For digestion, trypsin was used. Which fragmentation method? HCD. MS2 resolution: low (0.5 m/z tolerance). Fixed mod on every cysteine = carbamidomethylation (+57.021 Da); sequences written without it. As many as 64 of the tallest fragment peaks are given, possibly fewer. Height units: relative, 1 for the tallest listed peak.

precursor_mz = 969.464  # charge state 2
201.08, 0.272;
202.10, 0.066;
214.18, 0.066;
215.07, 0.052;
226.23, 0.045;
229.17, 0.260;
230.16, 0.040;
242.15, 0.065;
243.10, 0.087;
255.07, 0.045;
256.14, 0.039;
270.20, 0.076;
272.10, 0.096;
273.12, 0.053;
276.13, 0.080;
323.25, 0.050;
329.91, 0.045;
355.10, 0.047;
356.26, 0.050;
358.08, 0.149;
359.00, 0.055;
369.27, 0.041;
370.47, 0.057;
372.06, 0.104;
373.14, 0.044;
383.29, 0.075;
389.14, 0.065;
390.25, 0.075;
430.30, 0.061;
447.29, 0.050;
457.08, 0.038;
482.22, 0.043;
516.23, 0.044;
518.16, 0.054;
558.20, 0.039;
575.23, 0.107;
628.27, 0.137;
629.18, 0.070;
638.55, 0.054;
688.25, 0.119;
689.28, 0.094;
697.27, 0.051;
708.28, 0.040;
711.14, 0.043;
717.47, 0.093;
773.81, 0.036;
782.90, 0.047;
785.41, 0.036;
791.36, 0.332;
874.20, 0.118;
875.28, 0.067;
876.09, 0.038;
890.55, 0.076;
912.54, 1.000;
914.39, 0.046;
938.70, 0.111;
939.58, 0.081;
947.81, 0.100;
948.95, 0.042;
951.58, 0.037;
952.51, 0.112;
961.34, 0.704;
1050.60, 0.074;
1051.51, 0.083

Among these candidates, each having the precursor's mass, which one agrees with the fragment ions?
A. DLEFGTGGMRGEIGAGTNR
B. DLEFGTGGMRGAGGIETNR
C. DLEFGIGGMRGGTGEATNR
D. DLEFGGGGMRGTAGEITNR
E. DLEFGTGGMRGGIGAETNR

A: DLEFGTGGMRGEIGAGTNR.

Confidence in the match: 99%
What each peak is: 961.34 (prec-NH3²⁺); 791.36 (y(16)²⁺); 201.08 (a(2)); 229.17 (b(2)); 358.08 (b(3)); 688.25 (y(7)); 874.20 (y(9)); 575.23 (y(6)); 372.06 (y(3)-H2O); 272.10 (y(2)-NH3); 717.47 (y(15)²⁺); 390.25 (y(3)); 875.28 (y(9) isotope); 518.16 (y(5)); 447.29 (y(4)); 558.20 (y(6)-NH3)